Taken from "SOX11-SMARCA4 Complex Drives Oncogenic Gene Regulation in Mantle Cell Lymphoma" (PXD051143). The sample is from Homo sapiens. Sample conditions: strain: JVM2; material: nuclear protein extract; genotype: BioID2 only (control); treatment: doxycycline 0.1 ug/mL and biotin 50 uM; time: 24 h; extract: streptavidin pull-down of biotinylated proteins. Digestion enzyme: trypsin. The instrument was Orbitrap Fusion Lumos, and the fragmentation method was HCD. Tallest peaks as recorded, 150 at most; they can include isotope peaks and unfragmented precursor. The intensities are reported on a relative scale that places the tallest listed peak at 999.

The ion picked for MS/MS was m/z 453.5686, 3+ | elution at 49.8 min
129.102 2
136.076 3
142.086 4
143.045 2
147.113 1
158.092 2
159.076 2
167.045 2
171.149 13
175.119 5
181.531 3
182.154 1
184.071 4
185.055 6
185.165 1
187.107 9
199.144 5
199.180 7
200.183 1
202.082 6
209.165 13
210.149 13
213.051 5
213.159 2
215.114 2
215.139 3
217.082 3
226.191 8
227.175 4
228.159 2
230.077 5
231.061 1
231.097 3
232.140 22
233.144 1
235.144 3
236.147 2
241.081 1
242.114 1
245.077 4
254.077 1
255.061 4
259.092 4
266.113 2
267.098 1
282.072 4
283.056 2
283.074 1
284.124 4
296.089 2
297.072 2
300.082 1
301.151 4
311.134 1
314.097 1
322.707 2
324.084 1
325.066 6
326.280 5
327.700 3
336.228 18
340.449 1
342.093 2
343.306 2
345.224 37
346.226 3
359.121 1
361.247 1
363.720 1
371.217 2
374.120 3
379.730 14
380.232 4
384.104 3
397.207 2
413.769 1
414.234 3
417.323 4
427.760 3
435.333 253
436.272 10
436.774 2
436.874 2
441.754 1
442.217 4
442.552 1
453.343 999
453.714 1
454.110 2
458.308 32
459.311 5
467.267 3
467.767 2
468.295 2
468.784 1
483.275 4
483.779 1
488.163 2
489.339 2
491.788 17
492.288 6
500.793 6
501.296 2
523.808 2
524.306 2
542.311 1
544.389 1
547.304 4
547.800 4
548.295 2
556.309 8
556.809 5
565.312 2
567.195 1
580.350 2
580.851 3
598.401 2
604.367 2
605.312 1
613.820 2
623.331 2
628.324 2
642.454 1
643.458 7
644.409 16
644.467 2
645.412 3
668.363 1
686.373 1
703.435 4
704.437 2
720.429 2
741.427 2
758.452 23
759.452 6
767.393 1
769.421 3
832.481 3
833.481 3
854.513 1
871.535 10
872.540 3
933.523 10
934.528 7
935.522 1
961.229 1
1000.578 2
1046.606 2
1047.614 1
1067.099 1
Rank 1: NDEELNK(cm)LLGR (0.75); alternatively another sequence or form (0.25)
Measured neutral mass: 1357.684 Da
Matched peaks:
  345.224 y3
  458.308 y4
  758.452 y6
  232.140 y2
  491.788 y8-H2O²⁺
  644.409 y5
  379.730 y6²⁺
  436.272 y7²⁺
  871.535 y7
  556.309 y9-H2O²⁺
  492.288 y8-H2O²⁺ 13C
  500.793 y8²⁺
  202.082 a2
  759.452 y6 13C
  175.119 y1
  230.077 b2
  459.311 y4 13C
  213.051 b2-NH3
  556.809 y9-H2O²⁺ 13C
  380.232 y6²⁺ 13C
  374.120 int. DEE
  645.412 y5 13C
  346.226 y3 13C
  872.540 y7 13C
  427.760 y7-NH3²⁺
  414.234 int. LNK(cm)
  322.707 y5²⁺
  1000.578 y8
  565.312 y9²⁺
  371.217 y6-NH3²⁺
  613.820 y10-H2O²⁺
  342.093 b3-NH3
  488.163 b4
  436.774 y7²⁺ 13C
  501.296 y8²⁺ 13C
  158.092 y1-NH3
  741.427 y6-NH3
  215.114 y2-NH3
  233.144 y2 13C
  359.121 b3
  854.513 y7-NH3